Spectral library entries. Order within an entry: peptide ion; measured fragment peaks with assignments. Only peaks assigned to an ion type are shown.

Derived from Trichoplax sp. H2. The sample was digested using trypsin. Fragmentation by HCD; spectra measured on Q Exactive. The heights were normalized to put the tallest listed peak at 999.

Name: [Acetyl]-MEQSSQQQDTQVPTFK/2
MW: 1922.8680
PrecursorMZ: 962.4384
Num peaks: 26
146.06 35 a1
147.11 24 y1
174.06 43 b1
198.09 28 internal-QS-H2O
200.14 40 internal-QV-CO
216.10 22 internal-QS
228.13 115 internal-QV
240.10 168 internal-EQ-H2O
258.11 152 internal-EQ
276.17 19 y2-H2O
294.18 129 y2
303.10 99 b2
327.13 74 internal-EQS-H2O
345.14 19 internal-EQS
395.23 40 y3
474.27 88 y4-H2O
492.28 999 y4
518.19 99 b4
587.21 32 b5-H2O
591.35 75 y5
820.46 40 y7
935.48 44 y8
1063.54 78 y9
1174.57 23 y10-NH3
1191.58 27 y10
1205.50 23 b10
Confidence: 99%

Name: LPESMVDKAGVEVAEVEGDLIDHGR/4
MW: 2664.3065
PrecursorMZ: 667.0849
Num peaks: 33
183.15 258 a2
185.10 134 y3^2
211.14 151 b2
228.13 107 internal-AGV
232.14 124 y2
284.09 80 internal-EGD-H2O
299.16 76 y5^2
300.15 291 internal-EVA
302.10 95 internal-EGD
314.13 163 internal-PES
340.19 79 b3
355.70 113 y6^2
357.17 87 internal-AGVE
369.20 999 y3
441.72 156 y8^2
484.22 834 y4
497.24 73 y9-H2O^2
544.25 135 internal-PESMV
555.78 131 y10^2
597.31 526 y5
620.30 112 y11^2
638.81 560 y24^4
639.06 609 y24^4 iso1
655.82 359 y12^2
657.33 224 b6
710.39 259 y6
761.36 126 y14-NH3^2
776.04 165 y22^3
819.06 119 y23^3
825.41 102 y7
882.43 536 y8
1011.48 497 y9
1110.54 83 y10
Confidence: 99%